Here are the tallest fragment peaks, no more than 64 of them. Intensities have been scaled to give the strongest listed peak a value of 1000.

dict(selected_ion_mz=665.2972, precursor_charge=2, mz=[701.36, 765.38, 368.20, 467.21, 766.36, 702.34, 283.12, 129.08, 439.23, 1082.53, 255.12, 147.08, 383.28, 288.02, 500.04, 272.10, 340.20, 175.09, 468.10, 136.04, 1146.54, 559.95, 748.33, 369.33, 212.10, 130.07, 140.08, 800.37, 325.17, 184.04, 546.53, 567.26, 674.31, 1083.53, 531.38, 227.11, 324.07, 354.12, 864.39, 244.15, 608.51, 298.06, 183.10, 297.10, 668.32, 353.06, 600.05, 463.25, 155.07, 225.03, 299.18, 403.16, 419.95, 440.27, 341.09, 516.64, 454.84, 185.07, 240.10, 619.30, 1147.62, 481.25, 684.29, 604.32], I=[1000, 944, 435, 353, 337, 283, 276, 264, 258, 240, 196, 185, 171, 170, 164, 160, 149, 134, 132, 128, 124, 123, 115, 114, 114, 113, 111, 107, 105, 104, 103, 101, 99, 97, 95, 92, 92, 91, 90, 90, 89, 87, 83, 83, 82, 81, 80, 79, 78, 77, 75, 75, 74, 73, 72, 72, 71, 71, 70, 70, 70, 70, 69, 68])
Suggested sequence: LS[Phospho]GGAVPSASM[Oxidation]TR
ID confidence: 99%
PTMs: phosphorylation on S2 and oxidation on M11 | Calculated monoisotopic mass: 1328.5796 Da | Error: +0.2 ppm | Protein's organism: Mus musculus
Peak assignments: 175.09: y1; 183.10: b2-H3PO4; 240.10: b3-H3PO4; 297.10: b4-H3PO4; 368.20: b5-H3PO4; 369.33: b5-H3PO4 iso1; 383.28: y7^2+; 467.21: b6-H3PO4; 468.10: b6-H3PO4 iso1; 559.95: y12-H3PO4^2+; 668.32: y6; 748.33: y7-NH3; 765.38: y7; 766.36: y7 iso1; 864.39: y8

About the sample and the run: The origin of the sample is Mus musculus. Acquired on Orbitrap Fusion Lumos. Fragment m/z values are accurate only to about 0.5.